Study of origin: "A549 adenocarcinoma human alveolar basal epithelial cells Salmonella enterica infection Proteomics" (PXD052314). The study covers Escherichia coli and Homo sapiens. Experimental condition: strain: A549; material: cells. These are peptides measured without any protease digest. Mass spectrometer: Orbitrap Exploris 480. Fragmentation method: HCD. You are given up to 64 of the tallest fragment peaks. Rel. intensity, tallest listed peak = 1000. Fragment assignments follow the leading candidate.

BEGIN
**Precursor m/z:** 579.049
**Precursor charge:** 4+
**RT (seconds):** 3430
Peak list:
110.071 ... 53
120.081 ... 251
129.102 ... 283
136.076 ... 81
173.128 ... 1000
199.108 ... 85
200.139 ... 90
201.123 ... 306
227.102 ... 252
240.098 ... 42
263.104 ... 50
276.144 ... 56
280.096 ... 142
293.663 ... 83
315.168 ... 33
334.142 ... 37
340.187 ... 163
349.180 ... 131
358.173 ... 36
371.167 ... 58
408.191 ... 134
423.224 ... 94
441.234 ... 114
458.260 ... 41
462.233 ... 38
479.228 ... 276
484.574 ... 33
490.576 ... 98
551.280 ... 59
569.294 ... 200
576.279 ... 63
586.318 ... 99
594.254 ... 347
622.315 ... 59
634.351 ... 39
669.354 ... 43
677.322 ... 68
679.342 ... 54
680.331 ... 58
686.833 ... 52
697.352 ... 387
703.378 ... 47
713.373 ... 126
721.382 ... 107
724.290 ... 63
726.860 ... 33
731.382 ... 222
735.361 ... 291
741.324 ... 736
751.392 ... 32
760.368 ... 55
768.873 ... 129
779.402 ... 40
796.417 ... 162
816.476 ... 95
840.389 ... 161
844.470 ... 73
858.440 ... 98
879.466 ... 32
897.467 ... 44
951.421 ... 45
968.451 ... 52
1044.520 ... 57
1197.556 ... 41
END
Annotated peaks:
110.071 immonium H
490.576 y13^3
622.315 y11^2
634.351 y6
686.833 y12^2
703.378 y7-18
713.373 b6-18
721.382 y7
731.382 b6
735.361 y13^2
816.476 a7
844.470 b7
858.440 y8
1044.520 y9
Assignment: RWLSTSIPEAQWHSSLARTS
Reliability: 90%
Mods: none | Chemical formula: C102H157N31O31 | Theoretical neutral mass: 2312.1662 Da | Intensity explained: 17% | Precursor neutral mass: 2312.167 Da